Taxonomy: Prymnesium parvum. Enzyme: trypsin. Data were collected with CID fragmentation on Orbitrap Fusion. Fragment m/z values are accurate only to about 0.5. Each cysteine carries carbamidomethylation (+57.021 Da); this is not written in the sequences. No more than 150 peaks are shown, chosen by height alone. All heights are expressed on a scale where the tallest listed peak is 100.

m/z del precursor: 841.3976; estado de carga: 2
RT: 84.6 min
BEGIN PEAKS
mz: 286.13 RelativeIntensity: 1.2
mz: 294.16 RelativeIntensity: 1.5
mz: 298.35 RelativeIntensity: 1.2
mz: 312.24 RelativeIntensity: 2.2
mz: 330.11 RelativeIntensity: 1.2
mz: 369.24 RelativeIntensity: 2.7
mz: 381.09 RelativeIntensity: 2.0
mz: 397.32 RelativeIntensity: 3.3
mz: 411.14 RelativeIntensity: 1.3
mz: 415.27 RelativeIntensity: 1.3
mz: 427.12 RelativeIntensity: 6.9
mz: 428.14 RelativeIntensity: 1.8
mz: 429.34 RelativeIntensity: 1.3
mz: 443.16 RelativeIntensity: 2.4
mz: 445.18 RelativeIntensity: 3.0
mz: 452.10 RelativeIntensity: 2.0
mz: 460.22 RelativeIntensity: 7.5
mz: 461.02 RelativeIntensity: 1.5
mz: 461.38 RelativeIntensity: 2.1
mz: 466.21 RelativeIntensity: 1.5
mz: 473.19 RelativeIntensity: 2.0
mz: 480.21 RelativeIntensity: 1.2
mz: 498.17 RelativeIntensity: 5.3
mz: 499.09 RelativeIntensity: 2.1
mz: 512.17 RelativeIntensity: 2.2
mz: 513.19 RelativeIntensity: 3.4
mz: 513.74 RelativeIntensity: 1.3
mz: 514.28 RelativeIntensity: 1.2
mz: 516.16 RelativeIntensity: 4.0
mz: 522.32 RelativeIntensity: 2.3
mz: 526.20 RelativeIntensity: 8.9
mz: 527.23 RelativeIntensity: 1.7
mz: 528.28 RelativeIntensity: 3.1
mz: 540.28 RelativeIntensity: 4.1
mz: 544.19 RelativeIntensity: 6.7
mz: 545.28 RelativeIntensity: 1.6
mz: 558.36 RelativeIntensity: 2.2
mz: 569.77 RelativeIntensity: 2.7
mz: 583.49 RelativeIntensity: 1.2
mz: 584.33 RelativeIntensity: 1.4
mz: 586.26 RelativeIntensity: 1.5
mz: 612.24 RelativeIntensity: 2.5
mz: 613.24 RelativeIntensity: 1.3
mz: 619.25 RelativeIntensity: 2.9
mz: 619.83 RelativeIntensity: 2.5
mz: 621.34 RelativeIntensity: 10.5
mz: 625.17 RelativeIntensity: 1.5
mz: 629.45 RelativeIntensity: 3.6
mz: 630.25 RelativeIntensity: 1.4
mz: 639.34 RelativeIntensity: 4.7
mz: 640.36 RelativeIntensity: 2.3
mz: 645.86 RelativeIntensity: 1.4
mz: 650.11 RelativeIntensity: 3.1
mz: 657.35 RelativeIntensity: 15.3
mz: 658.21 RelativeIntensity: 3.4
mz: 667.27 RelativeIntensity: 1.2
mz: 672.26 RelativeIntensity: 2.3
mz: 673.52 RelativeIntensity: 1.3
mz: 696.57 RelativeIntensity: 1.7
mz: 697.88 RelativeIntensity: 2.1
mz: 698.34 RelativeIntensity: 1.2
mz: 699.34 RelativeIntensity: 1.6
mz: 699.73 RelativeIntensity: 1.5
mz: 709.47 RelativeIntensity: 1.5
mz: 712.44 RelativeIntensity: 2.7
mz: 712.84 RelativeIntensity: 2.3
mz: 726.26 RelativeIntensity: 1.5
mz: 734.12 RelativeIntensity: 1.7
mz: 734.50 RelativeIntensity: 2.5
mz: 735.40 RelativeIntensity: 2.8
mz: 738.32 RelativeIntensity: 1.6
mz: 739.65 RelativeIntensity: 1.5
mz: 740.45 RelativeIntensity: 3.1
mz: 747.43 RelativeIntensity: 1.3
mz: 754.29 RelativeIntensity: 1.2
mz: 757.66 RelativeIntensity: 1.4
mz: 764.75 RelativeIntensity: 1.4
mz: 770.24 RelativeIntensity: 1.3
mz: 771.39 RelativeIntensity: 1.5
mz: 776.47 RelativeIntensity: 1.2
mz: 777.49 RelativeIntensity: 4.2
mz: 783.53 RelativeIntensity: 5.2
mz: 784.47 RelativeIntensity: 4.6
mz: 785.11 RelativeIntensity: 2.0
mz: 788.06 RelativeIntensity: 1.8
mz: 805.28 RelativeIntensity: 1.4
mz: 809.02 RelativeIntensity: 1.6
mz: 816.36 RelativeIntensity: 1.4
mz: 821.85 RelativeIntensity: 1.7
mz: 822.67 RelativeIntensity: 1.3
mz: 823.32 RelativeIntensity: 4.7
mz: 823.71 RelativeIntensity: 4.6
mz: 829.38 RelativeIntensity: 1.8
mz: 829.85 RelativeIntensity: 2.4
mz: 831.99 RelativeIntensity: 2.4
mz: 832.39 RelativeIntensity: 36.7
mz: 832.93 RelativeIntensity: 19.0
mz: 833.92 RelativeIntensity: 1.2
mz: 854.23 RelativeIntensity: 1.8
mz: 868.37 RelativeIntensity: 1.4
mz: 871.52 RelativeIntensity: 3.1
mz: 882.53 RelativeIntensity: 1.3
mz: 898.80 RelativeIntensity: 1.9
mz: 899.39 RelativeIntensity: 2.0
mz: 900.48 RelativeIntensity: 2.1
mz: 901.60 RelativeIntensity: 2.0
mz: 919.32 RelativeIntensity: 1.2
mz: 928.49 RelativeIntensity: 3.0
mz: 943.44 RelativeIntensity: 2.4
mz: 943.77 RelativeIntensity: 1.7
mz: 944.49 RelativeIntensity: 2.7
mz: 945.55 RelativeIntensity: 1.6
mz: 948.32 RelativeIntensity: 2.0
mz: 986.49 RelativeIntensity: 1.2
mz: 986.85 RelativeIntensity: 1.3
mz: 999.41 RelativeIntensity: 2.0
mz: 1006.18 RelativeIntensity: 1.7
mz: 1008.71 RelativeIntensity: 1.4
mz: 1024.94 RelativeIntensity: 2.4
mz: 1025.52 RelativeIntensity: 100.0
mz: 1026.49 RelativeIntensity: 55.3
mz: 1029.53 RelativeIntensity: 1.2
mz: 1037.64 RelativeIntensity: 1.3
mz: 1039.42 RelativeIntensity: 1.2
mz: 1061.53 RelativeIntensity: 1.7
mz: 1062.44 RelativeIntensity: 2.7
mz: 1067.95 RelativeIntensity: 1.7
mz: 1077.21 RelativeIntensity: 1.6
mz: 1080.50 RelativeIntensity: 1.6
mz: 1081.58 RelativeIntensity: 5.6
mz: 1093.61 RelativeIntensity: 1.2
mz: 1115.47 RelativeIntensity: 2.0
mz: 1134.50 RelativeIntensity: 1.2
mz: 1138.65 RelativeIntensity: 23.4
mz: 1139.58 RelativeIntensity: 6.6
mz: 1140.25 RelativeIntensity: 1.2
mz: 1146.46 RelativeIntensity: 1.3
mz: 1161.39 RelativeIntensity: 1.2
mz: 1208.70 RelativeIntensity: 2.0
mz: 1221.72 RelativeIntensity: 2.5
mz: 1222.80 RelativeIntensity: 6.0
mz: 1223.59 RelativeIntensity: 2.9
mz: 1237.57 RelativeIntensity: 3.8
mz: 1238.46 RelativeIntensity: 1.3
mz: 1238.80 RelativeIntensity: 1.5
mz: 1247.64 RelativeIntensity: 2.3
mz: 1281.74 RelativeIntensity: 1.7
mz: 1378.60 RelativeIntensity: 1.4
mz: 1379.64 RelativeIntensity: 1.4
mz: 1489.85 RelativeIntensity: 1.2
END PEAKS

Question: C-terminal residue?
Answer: Arginine [R].

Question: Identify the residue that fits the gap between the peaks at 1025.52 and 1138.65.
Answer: gap=113.13; residue=leucine or isoleucine (L/I); residue mass=113.08

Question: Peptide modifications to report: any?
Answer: None.

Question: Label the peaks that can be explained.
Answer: 621.34 [y4], 734.50 [y5 +I], 871.52 [y6 +H], 928.49 [y7 +G], 1025.52 [y8 +P], 1138.65 [y9 +L], 712.44 [y12++ +ADV], 445.18 [b4], 544.19 [b5 +V], 657.35 [b6 +L], 1247.64 [b11], 312.24 [b3-H2O], 427.12 [b4-H2O], 526.20 [b5-H2O], 639.34 [b6-H2O], 516.16 [a5], 832.39 [precursor-H2O++], 428.14 [b4-H2O isotope], 527.23 [b5-H2O isotope], 545.28 [b5 isotope], 658.21 [b6 isotope], 1026.49 [y8 isotope], 1139.58 [y9 isotope]

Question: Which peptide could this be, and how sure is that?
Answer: EEADVLPGHIWMER
Confidence: 99%

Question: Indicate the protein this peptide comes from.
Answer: Uncharacterized protein (AB1Y20_019981, A0AB34JTT7), residues 710 to 723.

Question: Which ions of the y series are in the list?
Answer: y4, y5, y6, y7, y8, y9 and y12.

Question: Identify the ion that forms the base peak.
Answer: m/z 1025.52 represents y8, namely the last 8 residues (PGHIWMER), charge 1+.